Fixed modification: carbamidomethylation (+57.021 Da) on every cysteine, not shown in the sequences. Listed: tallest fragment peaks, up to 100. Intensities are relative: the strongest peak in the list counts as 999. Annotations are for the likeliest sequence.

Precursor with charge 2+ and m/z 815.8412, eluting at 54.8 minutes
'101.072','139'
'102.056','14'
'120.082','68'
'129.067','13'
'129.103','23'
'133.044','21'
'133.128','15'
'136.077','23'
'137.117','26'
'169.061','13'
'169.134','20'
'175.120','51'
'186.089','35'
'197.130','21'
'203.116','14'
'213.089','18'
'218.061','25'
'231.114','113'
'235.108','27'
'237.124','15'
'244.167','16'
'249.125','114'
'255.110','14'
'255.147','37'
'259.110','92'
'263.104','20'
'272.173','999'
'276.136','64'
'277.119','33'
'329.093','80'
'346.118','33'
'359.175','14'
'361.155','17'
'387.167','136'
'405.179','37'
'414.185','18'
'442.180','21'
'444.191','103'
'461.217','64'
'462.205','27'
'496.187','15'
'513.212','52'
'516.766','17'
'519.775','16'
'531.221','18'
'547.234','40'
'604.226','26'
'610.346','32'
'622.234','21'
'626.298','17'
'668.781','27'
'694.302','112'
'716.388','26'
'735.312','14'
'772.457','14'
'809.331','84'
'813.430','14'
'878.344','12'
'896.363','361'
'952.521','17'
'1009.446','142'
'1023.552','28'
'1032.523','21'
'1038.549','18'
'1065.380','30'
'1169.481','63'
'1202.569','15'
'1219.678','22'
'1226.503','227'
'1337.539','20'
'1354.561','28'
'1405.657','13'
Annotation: 175.120 is y1 +R; 272.173 is y2 +P; 547.234 is y4 +CD; 694.302 is y5 +F; 809.331 is y6 +D; 896.363 is y7 +S; 1009.446 is y8 +I; 1169.481 is y9 +C; 1226.503 is y10 +G; 1354.561 is y11 +Q; 277.119 is b2 +EF; 405.179 is b3 +Q; 462.205 is b4 +G; 622.234 is b5 +C; 735.312 is b6 +I; 255.147 is y2-NH3; 878.344 is y7-H2O; 1337.539 is y11-NH3; 668.781 is y11-H2O²⁺; 259.110 is b2-H2O; 387.167 is b3-H2O; 444.191 is b4-H2O; 604.226 is b5-H2O; 102.056 is a1; 249.125 is a2; 186.089 is int. QG; 213.089 is int. DP; 218.061 is int. GC; 235.108 is int. DF-CO; 263.104 is int. DF; 276.136 is int. FQ; 346.118 is int. QGC; 361.155 is int. CIS; 101.072 is imm Q; 120.082 is imm F; 133.044 is imm C(cam)
Peptide candidates: {"EFQGCISDFCDPR": "99%"}
Modified residues: only the fixed ones | Chemical formula: C68H99N19O24S2 | Precursor error: +7.8 ppm | Share of listed intensity explained: 78% | Protein's organism: Homo sapiens | Order taken from the database: E1-F2, C10-D11

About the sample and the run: The sample material stems from Homo sapiens. Sample details: extract: whole proteome; method: triplex SILAC (light/medium/heavy), basic reversed-phase fractionation, Q Exactive; silac mix: light DMSO, medium lenalidomide 1 uM, heavy lenalidomide 10 uM; fraction: 20. Proteolytic enzyme: trypsin. Fragmentation method: HCD.